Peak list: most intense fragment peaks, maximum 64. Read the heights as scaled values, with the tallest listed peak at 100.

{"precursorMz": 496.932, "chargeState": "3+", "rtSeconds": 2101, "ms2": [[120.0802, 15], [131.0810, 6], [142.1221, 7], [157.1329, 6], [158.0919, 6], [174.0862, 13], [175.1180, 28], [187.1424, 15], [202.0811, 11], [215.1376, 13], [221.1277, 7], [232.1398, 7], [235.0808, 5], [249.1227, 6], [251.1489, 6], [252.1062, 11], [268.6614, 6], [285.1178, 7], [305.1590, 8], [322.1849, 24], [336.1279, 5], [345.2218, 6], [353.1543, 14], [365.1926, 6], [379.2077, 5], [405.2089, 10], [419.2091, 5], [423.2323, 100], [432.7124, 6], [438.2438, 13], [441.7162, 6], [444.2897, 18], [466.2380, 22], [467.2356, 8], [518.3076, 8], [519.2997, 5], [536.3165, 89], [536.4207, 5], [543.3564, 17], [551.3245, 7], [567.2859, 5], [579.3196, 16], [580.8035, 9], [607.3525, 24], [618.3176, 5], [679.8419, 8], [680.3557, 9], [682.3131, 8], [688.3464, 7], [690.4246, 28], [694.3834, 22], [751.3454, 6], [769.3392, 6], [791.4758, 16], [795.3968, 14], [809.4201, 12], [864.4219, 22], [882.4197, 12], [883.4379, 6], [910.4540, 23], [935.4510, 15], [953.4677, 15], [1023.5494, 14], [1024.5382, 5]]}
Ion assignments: 423.2323 (y3); 536.3165 (y4); 175.1180 (y1); 607.3525 (y5); 322.1849 (y2); 910.4540 (y8); 466.2380 (b4); 694.3834 (y6); 864.4219 (b8-18); 579.3196 (b5); 935.4510 (b9-18); 187.1424 (a2); 953.4677 (b9); 120.0802 (Imm-F); 353.1543 (internal-TNH); 1023.5494 (y9); 795.3968 (b7); 215.1376 (b2); 438.2438 (a4); 882.4197 (b8); 252.1062 (internal-NH); 405.2089 (y7^2); 580.8035 (y10^2); 305.1590 (y2-17); 518.3076 (y4-18); 221.1277 (internal-TF-28); 551.3245 (a5); 688.3464 (y12^2); 249.1227 (internal-TF); 365.1926 (internal-NHI); 158.0919 (y1-17); 441.7162 (b8^2); 432.7124 (b8-18^2); 251.1489 (internal-HI); 268.6614 (y4^2)
Ranked matches:
1. LTNHITDSALTFR (prob. 0.99)
Elemental formula: C65H105N19O21
Share of listed intensity explained: 71%
Backbone bonds with an ion: 12 of 12
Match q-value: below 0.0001
Neutral mass: 1487.774 Da

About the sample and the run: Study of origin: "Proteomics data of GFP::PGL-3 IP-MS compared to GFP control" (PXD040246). Organism: Caenorhabditis elegans. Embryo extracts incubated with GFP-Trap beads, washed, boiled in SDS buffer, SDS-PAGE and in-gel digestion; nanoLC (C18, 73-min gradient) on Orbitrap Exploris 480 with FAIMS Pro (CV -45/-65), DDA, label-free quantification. Cleavage enzyme: trypsin. Instrument used: Orbitrap Exploris 480. Fragmentation used: HCD.